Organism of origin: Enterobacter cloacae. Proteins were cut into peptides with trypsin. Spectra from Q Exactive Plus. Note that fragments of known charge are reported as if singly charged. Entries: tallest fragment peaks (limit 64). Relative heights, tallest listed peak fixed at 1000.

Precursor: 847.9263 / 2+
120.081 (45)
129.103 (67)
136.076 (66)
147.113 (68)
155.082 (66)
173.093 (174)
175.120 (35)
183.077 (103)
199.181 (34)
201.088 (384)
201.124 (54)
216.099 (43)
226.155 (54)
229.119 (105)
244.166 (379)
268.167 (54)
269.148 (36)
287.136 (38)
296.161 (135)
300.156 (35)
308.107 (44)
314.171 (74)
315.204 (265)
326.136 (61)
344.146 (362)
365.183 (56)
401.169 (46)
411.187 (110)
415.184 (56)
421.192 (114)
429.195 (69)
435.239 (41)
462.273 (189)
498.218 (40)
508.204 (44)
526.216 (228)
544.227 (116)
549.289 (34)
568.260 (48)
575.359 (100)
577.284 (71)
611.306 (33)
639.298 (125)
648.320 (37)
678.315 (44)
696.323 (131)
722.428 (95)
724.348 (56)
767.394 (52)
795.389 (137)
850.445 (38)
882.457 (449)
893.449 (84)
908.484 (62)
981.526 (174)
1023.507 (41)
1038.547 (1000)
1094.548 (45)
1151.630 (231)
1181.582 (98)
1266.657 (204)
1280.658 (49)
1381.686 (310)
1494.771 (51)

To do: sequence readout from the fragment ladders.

The precursor ion at m/z 847.9263 carries charge 2+, so its neutral mass is 1693.838 Da.

The y series goes from the C-terminus, and its starting value is water plus a proton (19.018):
y1 147.113: +128.095 = K
y2 244.166: +97.053 = P
y3 315.204: +71.038 = A
y4 462.273: +147.069 = F
y5 575.359: +113.086 = L/I
y6 722.428: +147.069 = F
y7 882.457: +160.029 = C(+57.02)
y8 981.526: +99.069 = V
y9 1038.547: +57.021 = G
y10 1151.630: +113.083 = L/I
y11 1266.657: +115.027 = D
y12 1381.686: +115.029 = D
y13 1494.771: +113.085 = L/I
Delta mass, final y ion to intact peptide (MH+): 200.07 = a gap that could be A + E

b series, read from the N-terminus, starting from a proton (1.007):
b2 201.088: +200.081 = a gap that could be A + E
b3 314.171: +113.083 = L/I
b4 429.195: +115.024 = D
b5 544.227: +115.032 = D

Sequence with mass gaps: <200.081>LDDLGVC[Carbamidomethyl]FLFAPK. Mass does not tell L from I, so L stands for either.

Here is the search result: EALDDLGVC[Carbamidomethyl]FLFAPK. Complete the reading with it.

EA accounts for the 200.081 gap (calc. 200.080).
The peptide's calculated mass is 1693.839 Da.

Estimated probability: 99%
Matched peaks:
F immonium 120.081
y1-H2O+ 129.103
y1+ 147.113
a2+ 173.093
b2-H2O+ 183.077
b2+ 201.088
int(LD-CO) 201.124
y2-H2O+ 226.155
int(LD) 229.119
y2+ 244.166
b3-H2O+ 296.161
int(ALD) 300.156
int(C[Carbamidomethyl]F) 308.107
b3+ 314.171
y3+ 315.204
int(LDD) 344.146
int(DDLG) 401.169
b4-H2O+ 411.187
int(ALDD) 415.184
int(C[Carbamidomethyl]FL) 421.192
b4+ 429.195
y4+ 462.273
b5-H2O+ 526.216
b5+ 544.227
int(C[Carbamidomethyl]FLF) 568.260
y5+ 575.359
b6-H2O+ 639.298
b7-H2O+ 696.323
y6+ 722.428
b8-H2O+ 795.389
y7+ 882.457
y8+ 981.526
y9+ 1038.547
y10+ 1151.630
y11+ 1266.657
y12+ 1381.686
y13+ 1494.771